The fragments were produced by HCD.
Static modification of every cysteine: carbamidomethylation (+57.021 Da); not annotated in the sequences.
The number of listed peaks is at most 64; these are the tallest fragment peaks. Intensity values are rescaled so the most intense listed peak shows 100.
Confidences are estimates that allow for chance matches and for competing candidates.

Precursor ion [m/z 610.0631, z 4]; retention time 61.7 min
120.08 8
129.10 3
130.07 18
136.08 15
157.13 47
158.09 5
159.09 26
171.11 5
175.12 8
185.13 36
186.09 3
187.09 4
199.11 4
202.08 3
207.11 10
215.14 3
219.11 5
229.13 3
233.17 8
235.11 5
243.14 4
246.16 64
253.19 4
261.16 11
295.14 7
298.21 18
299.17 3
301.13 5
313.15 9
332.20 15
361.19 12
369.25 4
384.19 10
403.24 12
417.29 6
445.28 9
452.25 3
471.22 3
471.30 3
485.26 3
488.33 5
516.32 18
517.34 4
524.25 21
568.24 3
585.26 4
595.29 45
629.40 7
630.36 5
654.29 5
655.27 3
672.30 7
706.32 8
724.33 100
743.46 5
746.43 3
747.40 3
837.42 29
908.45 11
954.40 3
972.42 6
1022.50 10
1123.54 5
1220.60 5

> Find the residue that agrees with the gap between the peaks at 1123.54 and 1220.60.
The spacing of 97.06 matches proline (P), whose residue mass is 97.05.

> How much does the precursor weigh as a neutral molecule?
M = (m/z − 1.00728) × 4 = 2436.223 Da.

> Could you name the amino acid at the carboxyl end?
Arginine (R)

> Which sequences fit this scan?
AILFAIGGWSGGSPTNAIEAYDAR (confidence 99%)

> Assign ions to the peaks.
120.08 imm(F), 136.08 imm(Y), 157.13 a2, 158.09 y1-NH3, 159.09 imm(W), 171.11 int(IG), 175.12 y1, 185.13 b2, 186.09 int(NA), 199.11 int(PT), 202.08 int(SGG), 207.11 int(AY-CO), 215.14 int(IE-CO), 219.11 int(FA), 229.13 y2-NH3, 233.17 int(LF-CO), 235.11 int(AY), 243.14 int(IE), 246.16 y2, 261.16 int(LF), 295.14 int(PTN-H2O), 298.21 b3, 299.17 int(NAI), 301.13 int(GGW), 313.15 int(PTN), 332.20 int(LFA), 361.19 y3, 384.19 int(PTNA), 417.29 a4, 445.28 b4, 488.33 a5, 516.32 b5, 524.25 y4, 595.29 y5, 629.40 b6, 706.32 y6-H2O, 724.33 y6, 743.46 b8, 837.42 y7, 908.45 y8, 1022.50 y9, 1123.54 y10, 1220.60 y11

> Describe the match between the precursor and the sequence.
Using the theoretical m/z of 610.0591, one obtains an error of +6.5 ppm.